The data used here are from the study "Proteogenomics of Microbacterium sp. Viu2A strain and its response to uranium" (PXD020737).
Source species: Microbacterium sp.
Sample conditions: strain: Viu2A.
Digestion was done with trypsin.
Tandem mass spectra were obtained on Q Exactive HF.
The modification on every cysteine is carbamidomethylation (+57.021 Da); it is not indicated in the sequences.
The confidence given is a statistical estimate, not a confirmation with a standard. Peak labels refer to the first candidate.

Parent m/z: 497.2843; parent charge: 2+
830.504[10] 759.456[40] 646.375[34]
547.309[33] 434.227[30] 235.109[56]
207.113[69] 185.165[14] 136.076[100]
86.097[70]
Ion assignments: 434.227 y4+, 547.309 y5+, 646.375 y6+, 759.456 y7+, 830.504 y8+, 235.109 b2+, 207.113 a2+, 86.097 imm L/I, 136.076 imm Y
Possible identities: {"YALVIGTEK": "99%"}
Elemental formula: C46H76N10O14
Precursor mass error: -0.2 ppm
Share of listed intensity explained: 97%
Backbone bonds with an ion: 5 of 8
Neutral mass: 992.554 Da
Order not fixed by the main ion series: G6-K9